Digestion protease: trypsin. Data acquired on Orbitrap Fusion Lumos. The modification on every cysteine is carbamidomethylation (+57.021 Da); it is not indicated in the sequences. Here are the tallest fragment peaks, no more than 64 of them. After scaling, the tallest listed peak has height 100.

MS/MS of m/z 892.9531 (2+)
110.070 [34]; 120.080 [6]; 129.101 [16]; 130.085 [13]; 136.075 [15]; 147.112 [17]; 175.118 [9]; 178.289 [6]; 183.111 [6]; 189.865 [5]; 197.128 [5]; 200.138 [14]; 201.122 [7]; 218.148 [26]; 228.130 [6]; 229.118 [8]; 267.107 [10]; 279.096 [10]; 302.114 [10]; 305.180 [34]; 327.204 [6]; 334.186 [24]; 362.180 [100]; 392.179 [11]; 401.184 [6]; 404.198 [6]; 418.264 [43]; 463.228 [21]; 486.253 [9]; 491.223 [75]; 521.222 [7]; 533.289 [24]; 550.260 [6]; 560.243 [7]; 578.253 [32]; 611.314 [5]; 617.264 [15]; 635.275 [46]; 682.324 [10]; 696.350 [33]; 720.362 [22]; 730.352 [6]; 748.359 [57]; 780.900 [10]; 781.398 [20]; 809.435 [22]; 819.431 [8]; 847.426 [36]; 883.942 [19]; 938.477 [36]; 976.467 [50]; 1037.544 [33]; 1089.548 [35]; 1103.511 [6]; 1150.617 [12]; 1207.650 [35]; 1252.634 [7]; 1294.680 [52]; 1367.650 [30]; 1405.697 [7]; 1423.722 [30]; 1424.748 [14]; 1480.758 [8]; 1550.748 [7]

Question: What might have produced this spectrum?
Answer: (-17.03)-QLHESGLVELYDLSAK
Probability correct: 0.99

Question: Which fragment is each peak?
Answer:
110.070  Imm-H
129.101  y1-H2O
130.085  y1-NH3
136.075  Imm-Y
147.112  y1
197.128  a2
200.138  y2-H2O
201.122  y2-NH3
218.148  y2
229.118  internal-VE
267.107  internal-HE
279.096  internal-YD
305.180  y3
334.186  a3
362.180  b3
392.179  internal-LYD
418.264  y4
463.228  a4
491.223  b4
521.222  internal-ELYD
533.289  y5
550.260  a5
560.243  b5-H2O
578.253  b5
617.264  b6-H2O
635.275  b6
696.350  y6
720.362  a7
730.352  b7-H2O
748.359  b7
780.900  y14++
809.435  y7
819.431  a8
847.426  b8
883.942  p-H2O++
938.477  y8
976.467  b9
1037.544  y9
1089.548  b10
1207.650  y11
1294.680  y12
1367.650  b12
1423.722  y13

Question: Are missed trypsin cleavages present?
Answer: No site was missed.